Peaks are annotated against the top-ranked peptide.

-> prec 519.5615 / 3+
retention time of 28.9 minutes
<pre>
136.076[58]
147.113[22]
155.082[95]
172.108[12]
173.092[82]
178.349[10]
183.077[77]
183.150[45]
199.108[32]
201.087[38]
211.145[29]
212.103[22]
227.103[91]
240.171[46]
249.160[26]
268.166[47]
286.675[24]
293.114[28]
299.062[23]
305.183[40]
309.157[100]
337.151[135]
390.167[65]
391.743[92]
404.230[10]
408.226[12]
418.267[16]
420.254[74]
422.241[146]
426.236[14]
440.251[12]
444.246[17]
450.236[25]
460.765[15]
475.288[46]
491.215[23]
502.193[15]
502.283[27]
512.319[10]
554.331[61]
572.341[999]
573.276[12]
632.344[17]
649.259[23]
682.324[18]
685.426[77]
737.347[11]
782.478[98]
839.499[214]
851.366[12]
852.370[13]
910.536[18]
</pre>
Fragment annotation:
imm. Y 136.076
y1 147.113
b4 502.193
b5 649.259
y6 682.324
Leading candidate: RN(+0.98)DDFPEPSGYMK
Conf.: 30%
Other possibilities: another sequence or form [70%]

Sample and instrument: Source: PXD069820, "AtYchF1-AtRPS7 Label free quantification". Sample from Arabidopsis thaliana. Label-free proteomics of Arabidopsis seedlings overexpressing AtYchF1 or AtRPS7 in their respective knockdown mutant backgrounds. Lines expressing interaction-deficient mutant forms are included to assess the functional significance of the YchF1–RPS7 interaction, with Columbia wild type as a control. Recorded for this sample: material: whole seedlings; time: 11 days old. The digesting enzyme was trypsin. Instrument: Orbitrap Fusion Lumos, HCD.